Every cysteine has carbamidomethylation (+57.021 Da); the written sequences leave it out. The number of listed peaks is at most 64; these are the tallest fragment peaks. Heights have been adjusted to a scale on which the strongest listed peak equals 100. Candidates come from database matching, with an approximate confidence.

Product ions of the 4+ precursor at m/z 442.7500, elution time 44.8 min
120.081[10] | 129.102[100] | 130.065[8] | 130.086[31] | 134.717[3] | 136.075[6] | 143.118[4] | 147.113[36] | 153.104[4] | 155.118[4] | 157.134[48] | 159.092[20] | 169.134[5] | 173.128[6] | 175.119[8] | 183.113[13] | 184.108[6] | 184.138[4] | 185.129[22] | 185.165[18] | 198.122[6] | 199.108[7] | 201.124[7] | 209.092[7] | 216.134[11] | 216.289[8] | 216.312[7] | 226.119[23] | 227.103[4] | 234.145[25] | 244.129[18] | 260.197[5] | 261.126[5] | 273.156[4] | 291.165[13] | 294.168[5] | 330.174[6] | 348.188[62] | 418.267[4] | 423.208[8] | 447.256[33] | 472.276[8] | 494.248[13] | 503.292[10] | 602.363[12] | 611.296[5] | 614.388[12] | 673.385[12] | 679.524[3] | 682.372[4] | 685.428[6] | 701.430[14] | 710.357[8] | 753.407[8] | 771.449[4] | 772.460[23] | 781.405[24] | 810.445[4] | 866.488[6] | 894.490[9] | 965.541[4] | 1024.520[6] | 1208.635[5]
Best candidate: ALDKPERPMVAIVGGSK
Match probability: 99%
Elemental formula: C77H134N22O23S | Intensity explained: 49% | Cleavages seen: 8 of 16 | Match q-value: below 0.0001 | From protein: Phosphoglycerate kinase (pgk, B4EUH8) | Order not fixed by the main ion series: A1-L2, D3-R7, P8-A11
Fragment matches:
129.10 y1-H2O
348.19 y4
157.13 a2
147.11 y1
447.26 y5
130.09 y1-NH3
234.15 y2
185.13 b2
291.17 y3
216.13 y2-H2O
330.17 y4-H2O
611.30 internal-PERPM
1208.64 b11
810.45 b7
273.16 y3-H2O

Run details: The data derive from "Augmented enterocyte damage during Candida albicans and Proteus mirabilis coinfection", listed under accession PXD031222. The study's record names Candida albicans and Proteus mirabilis HI4320. The digestion used trypsin. Measured on Q Exactive HF.